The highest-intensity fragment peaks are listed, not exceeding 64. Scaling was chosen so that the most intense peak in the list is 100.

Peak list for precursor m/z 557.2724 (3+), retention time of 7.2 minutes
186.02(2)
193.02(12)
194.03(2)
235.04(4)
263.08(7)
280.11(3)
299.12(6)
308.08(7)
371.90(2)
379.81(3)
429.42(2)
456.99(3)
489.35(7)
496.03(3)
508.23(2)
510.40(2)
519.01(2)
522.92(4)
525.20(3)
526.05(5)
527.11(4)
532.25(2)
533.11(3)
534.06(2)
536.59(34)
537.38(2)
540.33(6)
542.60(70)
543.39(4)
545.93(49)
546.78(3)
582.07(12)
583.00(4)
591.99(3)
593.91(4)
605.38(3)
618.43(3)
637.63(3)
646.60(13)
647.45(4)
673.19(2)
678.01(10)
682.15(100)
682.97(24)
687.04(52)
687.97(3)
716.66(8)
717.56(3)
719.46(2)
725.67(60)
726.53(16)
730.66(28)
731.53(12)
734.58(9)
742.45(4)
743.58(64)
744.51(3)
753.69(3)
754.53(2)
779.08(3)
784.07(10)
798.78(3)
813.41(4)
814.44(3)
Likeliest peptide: (cam)-YSAELHVAHWNSAK
Confidence: 0.70
Runners-up: something unlisted [0.30]
Precursor neutral mass: 1668.795 Da
Marked peaks:
186.02(2) <?>
193.02(12) <a1>
194.03(2) <?>
235.04(4) <?>
263.08(7) <?>
280.11(3) <a2>
299.12(6) <?>
308.08(7) <b2>
371.90(2) <?>
379.81(3) <?>
429.42(2) <?>
456.99(3) <?>
489.35(7) <?>
496.03(3) <?>
508.23(2) <b4>
510.40(2) <?>
519.01(2) <?>
522.92(4) <?>
525.20(3) <?>
526.05(5) <?>
527.11(4) <?>
532.25(2) <?>
533.11(3) <?>
534.06(2) <?>
536.59(34) <?>
537.38(2) <?>
540.33(6) <?>
542.60(70) <?>
543.39(4) <?>
545.93(49) <?>
546.78(3) <?>
582.07(12) <y10²⁺>
583.00(4) <?>
591.99(3) <?>
593.91(4) <?>
605.38(3) <y5>
618.43(3) <?>
637.63(3) <?>
646.60(13) <y11²⁺>
647.45(4) <?>
673.19(2) <?>
678.01(10) <?>
682.15(100) <y12²⁺>
682.97(24) <?>
687.04(52) <?>
687.97(3) <?>
716.66(8) <?>
717.56(3) <?>
719.46(2) <?>
725.67(60) <y13²⁺>
726.53(16) <?>
730.66(28) <?>
731.53(12) <?>
734.58(9) <?>
742.45(4) <y6>
743.58(64) <?>
744.51(3) <?>
753.69(3) <?>
754.53(2) <?>
779.08(3) <?>
784.07(10) <?>
798.78(3) <?>
813.41(4) <y7>
814.44(3) <y7 isotope>

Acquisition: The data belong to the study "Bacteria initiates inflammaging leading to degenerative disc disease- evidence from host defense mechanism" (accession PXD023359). Material from Homo sapiens was analysed. Pulverised disc tissue was extracted with RIPA then 2% SDS buffer, precipitated, separated by SDS-PAGE and cut into gel bands, digested in-gel with trypsin, cleaned on C18, and analysed by LC-MS/MS on an LTQ Orbitrap Velos. Experimental condition: clinical group: degenerated disc. Digestion: trypsin. Note that the data were acquired on LTQ Orbitrap Velos with CID fragmentation. Fragment tolerance: 0.5 m/z.